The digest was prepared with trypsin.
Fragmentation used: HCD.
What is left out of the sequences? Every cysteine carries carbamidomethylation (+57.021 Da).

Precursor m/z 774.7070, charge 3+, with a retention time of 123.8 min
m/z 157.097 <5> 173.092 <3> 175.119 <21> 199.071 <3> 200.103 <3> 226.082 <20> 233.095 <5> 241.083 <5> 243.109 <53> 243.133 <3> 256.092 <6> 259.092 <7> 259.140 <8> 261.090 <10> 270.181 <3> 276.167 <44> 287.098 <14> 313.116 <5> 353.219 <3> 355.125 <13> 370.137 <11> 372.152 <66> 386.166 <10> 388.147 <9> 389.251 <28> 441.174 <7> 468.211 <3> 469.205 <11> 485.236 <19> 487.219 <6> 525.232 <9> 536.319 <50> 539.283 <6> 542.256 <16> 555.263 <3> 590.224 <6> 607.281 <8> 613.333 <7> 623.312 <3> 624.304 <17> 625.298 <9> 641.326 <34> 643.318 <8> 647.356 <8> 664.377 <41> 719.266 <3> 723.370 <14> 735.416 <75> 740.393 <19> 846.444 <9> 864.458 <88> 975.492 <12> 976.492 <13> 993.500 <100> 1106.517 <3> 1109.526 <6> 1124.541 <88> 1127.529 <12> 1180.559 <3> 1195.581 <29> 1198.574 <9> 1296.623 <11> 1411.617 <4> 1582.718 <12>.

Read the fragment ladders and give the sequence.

Taking the precursor at m/z 774.7070 with its charge of 3+, we get a neutral mass of 2321.099 Da.

Series: y; read from: C-terminus; start: water plus a proton (19.018):
y1 175.119: +156.101 = R
y2 276.167: +101.048 = T
y3 389.251: +113.084 = L/I
y4 536.319: +147.068 = F
y5 664.377: +128.058 = Q
y6 735.416: +71.039 = A
y7 864.458: +129.042 = E
y8 993.500: +129.042 = E
y9 1124.541: +131.041 = M
y10 1195.581: +71.040 = A
y11 1296.623: +101.042 = T
y? 1582.718: +286.095 = a gap, not read here
The gap from the last y ion to the whole peptide (MH+) is 739.39, which corresponds to a gap, not read here

b ions, from the N-terminus, starting at a proton (1.007):
b2 243.109: +242.102 = maybe N + Q; order not shown
b3 372.152: +129.043 = E
b4 485.236: +113.084 = L/I
b5 542.256: +57.020 = G
b6 641.326: +99.070 = V
b7 740.393: +99.067 = V
b? 1127.529: +387.136 = a gap, not read here
b? 1198.574: +71.045 = A

Partial sequence: {242.102}ELGVV{286.095}TAMEEAQFLTR. Each L may be isoleucine.

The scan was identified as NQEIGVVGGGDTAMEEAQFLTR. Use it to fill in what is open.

The gap of 242.102 is NQ, calculated 242.102.
The gap of 286.095 is GGGD, calculated 286.091.
Whole peptide: calculated 2321.096 Da, measured 2321.099.

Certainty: firm, 99%
Matched peaks: internal GV (157.097), internal TA (173.092), y1 (175.119), internal AQ (200.103), b2-NH3 (226.082), internal ME-CO (233.095), internal EE-H2O (241.083), b2 (243.109), internal EI (243.133), internal EE (259.092), y2-NH3 (259.140), internal ME (261.090), internal IGV (270.181), y2 (276.167), internal GGGD (287.098), b3-NH3 (355.125), b3 (372.152), y3 (389.251), b4-NH3 (468.211), b4 (485.236), b5-NH3 (525.232), y4 (536.319), b5 (542.256), a6 (613.333), b6-H2O (623.312), b6-NH3 (624.304), b6 (641.326), y5-NH3 (647.356), y5 (664.377), b7-NH3 (723.370), y6 (735.416), b7 (740.393), y7-H2O (846.444), y7 (864.458), y8-H2O (975.492), y8-H2O isotope (976.492), y8 (993.500), b12-H2O (1109.526), y9 (1124.541), b12 (1127.529), b13-H2O (1180.559), y10 (1195.581), b13 (1198.574), y11 (1296.623), y15 (1582.718)